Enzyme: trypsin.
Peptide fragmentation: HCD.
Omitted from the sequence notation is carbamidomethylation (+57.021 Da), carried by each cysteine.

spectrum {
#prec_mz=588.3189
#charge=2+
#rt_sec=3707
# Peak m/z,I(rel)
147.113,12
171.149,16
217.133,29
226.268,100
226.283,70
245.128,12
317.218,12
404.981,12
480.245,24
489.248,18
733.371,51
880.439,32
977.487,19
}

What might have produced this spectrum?
VVPFTEADAVK
Match confidence: 99%

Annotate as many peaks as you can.
ion	m/z
y1	147.11
y3	317.22
y7	733.37
y8	880.44
y9	977.49
y9(2+)	489.25
y9-H2O(2+)	480.25
a2	171.15
internal PF-CO	217.13
internal PF	245.13